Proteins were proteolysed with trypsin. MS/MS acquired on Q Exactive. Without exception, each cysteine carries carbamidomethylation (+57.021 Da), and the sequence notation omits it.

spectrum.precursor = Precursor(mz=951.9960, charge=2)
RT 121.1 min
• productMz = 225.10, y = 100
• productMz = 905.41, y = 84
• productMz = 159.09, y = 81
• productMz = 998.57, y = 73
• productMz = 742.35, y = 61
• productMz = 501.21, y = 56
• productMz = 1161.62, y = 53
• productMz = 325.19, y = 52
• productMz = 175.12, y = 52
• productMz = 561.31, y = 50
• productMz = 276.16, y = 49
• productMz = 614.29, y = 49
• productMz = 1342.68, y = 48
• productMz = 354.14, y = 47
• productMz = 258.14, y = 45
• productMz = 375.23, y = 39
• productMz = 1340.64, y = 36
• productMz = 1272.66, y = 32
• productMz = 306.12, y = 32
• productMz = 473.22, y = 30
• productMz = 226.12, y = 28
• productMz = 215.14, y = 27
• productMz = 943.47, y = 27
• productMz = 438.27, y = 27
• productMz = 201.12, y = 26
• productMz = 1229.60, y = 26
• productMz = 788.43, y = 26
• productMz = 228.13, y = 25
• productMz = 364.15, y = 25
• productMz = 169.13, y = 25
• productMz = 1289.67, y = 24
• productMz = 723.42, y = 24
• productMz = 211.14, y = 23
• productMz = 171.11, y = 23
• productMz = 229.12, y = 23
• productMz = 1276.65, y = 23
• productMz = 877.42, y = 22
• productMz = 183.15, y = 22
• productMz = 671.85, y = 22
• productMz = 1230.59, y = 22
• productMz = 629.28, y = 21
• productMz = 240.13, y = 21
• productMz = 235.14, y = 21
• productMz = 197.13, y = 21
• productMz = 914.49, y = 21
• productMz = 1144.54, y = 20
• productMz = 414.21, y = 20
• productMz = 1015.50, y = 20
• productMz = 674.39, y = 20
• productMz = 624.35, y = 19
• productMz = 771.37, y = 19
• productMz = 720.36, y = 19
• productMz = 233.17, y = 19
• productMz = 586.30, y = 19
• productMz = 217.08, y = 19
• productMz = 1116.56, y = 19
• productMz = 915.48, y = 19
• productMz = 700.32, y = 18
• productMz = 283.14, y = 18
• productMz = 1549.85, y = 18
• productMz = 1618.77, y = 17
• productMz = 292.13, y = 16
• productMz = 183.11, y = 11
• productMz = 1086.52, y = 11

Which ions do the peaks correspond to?
m/z 159.09: imm(W)
m/z 183.15: internal PI-CO
m/z 201.12: internal VE-CO
m/z 211.14: internal PI
m/z 217.08: internal SE
m/z 225.10: b2
m/z 228.13: internal IN
m/z 229.12: internal VE
m/z 258.14: y2-H2O
m/z 276.16: y2
m/z 292.13: internal QY
m/z 325.19: internal PIN
m/z 354.14: b3
m/z 364.15: internal SEF
m/z 375.23: y3
m/z 438.27: internal PINL
m/z 473.22: a4
m/z 501.21: b4
m/z 561.31: y4
m/z 586.30: a5
m/z 614.29: b5
m/z 624.35: internal PINLW
m/z 671.85: b11^2
m/z 674.39: y5
m/z 723.42: internal PINLWV
m/z 742.35: b6
m/z 788.43: y6
m/z 877.42: a7
m/z 905.41: b7
m/z 943.47: precursor-NH3^2
m/z 998.57: y8
m/z 1161.62: y9
m/z 1229.60: b10
m/z 1272.66: y10-NH3
m/z 1342.68: b11
m/z 1549.85: y12

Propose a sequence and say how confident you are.
HSEFIQYPINLWVEK
Probability correct: 99%
Lower-ranked matches: nothing close

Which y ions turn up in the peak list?
y2, y3, y4, y5, y6, y8, y9 and y12.

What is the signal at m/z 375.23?
The identity of the m/z 375.23 peak is y3: the last 3 residues (VEK), charge 1+.

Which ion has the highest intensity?
m/z 225.10 represents b2, namely the first 2 residues (HS), charge 1+.

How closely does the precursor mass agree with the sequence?
The error is +5.2 ppm, given a calculated m/z of 951.9911.